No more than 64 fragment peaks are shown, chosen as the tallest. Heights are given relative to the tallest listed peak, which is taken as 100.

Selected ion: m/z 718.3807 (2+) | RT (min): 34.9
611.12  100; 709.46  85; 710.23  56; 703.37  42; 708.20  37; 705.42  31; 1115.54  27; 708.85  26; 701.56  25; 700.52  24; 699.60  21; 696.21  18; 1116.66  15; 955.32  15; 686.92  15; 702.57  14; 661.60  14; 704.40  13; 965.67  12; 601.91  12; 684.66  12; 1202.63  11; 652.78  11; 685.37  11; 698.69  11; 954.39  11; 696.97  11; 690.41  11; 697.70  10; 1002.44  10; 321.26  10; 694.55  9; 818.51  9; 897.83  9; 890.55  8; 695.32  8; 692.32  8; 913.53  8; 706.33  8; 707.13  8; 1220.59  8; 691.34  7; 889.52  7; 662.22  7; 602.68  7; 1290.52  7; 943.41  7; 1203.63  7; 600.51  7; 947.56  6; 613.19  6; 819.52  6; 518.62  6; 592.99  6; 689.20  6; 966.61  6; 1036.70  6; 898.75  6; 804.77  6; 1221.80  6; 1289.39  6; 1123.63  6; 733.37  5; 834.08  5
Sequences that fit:
1. GGTPSAFDRILSSK - 99%
Molecular formula: C62H102N18O21; Precursor mass error: +0.1 ppm; Share of listed intensity explained: 44%; Cleavages seen: 11 of 13; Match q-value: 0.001; Taxon: Mus musculus
Fragment matches:
y3	321.26
b12(2+) or y11-18(2+)	601.91
y11(2+)	611.12
y12(2+)	661.60
y6-18	685.37
y6	703.37
y6 iso1	704.40
precursor-18(2+)	709.46
b8	733.37
y7	818.51
b9	889.52
y8-18	947.56
y8	965.67
y8 iso1	966.61
b10	1002.44
y9	1036.70
b11	1115.54
b11 iso1	1116.66
y10	1123.63
b12	1202.63
y11	1220.59

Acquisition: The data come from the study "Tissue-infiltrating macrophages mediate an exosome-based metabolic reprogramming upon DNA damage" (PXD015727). The sample material stems from Mus musculus. Enzyme used for proteolysis: trypsin. Analysis was carried out on LTQ Orbitrap. Fragment m/z values are accurate only to about 0.5.